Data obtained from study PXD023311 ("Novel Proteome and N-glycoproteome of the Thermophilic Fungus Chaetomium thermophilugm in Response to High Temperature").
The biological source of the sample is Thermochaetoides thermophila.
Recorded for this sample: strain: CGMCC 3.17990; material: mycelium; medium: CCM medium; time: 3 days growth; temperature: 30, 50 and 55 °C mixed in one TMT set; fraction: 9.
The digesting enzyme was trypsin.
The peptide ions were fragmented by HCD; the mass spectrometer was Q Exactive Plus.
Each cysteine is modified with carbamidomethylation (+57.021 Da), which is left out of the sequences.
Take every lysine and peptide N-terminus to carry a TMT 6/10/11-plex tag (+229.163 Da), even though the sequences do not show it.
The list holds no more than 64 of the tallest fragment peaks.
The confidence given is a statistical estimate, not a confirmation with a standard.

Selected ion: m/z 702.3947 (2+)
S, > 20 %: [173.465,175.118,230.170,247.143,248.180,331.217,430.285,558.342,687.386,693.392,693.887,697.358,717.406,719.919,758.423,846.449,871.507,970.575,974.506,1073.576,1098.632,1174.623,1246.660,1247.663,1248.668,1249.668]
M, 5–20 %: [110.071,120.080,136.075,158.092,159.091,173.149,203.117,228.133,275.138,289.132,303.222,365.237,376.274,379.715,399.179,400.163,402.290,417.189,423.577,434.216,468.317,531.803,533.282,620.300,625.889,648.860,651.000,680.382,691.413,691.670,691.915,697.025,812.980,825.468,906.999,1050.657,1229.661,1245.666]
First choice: TVQEAIVQMR (almost certain)
Modifications: only the fixed ones | Elemental formula: C57[13C]4H107N16[15N]O18S | Precursor mass error: -4.0 ppm | Cleavages seen: 9 of 9 | Protein: Uncharacterized protein (CTHT_0047130, G0S9T7) | Measured neutral mass: 1402.775 Da | Order not shown by the fragments: none
Marked peaks: 175.118 is y_1+, 434.216 is y_3+, 533.282 is y_4+, 717.406 is y_6+, 846.449 is y_7+, 974.506 is y_8+, 1073.576 is y_9+, 331.217 is b_1+, 430.285 is b_2+, 558.342 is b_3+, 687.386 is b_4+, 758.423 is b_5+, 871.507 is b_6+, 970.575 is b_7+, 1098.632 is b_8+, 158.092 is y_1-NH3+, 289.132 is y_2-NH3+, 417.189 is y_3-NH3+, 303.222 is a_1+, 402.290 is a_2+, 693.392 is prec-H2O++, 693.887 is prec-NH3++, 228.133 is internal-VQ, 230.170 is cleaved tag